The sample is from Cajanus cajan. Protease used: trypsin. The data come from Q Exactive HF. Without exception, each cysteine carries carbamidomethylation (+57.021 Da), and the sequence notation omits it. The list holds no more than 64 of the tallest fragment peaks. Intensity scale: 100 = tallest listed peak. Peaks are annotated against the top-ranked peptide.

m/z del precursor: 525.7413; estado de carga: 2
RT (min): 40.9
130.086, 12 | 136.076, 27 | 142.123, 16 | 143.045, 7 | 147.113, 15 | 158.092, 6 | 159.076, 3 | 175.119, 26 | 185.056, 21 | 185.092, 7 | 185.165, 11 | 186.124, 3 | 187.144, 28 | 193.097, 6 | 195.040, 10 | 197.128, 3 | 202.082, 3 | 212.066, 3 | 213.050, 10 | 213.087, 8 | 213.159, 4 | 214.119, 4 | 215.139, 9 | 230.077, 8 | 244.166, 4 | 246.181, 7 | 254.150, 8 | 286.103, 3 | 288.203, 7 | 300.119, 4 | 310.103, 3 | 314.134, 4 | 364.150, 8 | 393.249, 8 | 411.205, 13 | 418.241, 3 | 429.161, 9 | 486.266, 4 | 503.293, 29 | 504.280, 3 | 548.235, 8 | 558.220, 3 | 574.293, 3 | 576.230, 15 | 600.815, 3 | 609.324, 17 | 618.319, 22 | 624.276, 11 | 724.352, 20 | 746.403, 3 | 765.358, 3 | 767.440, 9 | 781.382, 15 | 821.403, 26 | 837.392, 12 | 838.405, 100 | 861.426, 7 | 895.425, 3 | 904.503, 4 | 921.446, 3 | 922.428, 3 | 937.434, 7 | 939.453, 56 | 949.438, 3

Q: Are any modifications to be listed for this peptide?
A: No, there is none to report.

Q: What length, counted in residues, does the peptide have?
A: 9 residues in total.

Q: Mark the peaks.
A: y7 (821.403), y6 (724.352), y5 (609.324), y1 (147.113), internal PDSEF (576.230), y7++ (411.205), y1-NH3 (130.086), b2-NH3 (213.050), internal PDSE (429.161), y3 (393.249), internal SEF (364.150), b2 (230.077), y2 (246.181), internal PDS (300.119), b2-H2O (212.066), a2 (202.082), y4-H2O (504.280), b3-NH3 (310.103)

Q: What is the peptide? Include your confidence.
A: DNPDSEFVK
Confidence in the match: 99%

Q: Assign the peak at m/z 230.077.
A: The peak at m/z 230.077 is assigned to b2, which represents the first 2 residues (DN), charge 1+.

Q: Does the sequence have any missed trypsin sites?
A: None were missed.

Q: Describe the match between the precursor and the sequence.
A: Calculated m/z 525.7406 implies an error of +1.4 ppm.